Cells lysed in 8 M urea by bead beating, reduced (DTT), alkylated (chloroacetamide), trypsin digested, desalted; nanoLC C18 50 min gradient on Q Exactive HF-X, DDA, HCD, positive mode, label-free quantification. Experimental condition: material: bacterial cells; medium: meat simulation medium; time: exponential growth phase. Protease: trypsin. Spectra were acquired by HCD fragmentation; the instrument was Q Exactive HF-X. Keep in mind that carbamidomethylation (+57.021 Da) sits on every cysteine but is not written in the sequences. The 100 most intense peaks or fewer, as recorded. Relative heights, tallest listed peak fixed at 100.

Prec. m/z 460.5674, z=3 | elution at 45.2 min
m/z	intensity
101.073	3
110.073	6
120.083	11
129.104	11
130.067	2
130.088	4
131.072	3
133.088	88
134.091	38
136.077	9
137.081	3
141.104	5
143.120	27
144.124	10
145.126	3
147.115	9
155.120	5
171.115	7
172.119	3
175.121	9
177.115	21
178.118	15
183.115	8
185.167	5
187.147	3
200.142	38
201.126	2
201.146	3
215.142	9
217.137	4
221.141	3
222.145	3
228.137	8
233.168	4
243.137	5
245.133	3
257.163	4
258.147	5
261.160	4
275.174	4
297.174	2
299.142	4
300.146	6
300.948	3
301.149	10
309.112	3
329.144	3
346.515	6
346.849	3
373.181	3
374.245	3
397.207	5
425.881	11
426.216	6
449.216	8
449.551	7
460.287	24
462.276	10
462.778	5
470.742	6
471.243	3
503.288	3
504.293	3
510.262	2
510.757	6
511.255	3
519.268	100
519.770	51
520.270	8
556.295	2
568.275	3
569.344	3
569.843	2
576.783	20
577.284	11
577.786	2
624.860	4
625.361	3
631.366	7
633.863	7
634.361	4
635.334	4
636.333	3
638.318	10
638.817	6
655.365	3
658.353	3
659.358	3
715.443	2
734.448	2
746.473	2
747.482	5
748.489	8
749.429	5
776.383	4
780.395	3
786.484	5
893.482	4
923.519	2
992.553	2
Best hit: NIDPFGERFER, almost certain, 99%
Mods: none; Chemical formula: C61H90N18O19; Calculated mass: 1378.6630 Da; Precursor mass error: +12.6 ppm; Backbone bonds with an ion: 5 of 10; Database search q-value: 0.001; Organism: Carnobacterium maltaromaticum; Neutral mass: 1378.680 Da
Fragment ions: 519.268: y8^2+, 519.770: y8^2+ isotope, 200.142: a2, 576.783: y9^2+, 120.083: imm. F, 577.284: y9^2+ isotope, 175.121: y1, 520.270: y8^2+ 2nd isotope, 228.137: b2, 470.742: y7^2+, 346.515: y8^3+, 510.757: y8-NH3^2+, 397.207: y6^2+, 776.383: y6-NH3, 568.275: y9-NH3^2+, 201.146: a2 isotope, 471.243: y7^2+ isotope, 511.255: y8-NH3^2+ isotope, 346.849: y8^3+ isotope, 510.262: y8-H2O^2+, 577.786: y9^2+ 2nd isotope
Another precursor seems to contribute: IETLHADLLVQK (3+, m/z 460.61): 147.115: y1, 243.137: b2, 275.174: y2, 374.245: y3, 715.443: y6, 780.395: b7, 786.484: y7, 893.482: b8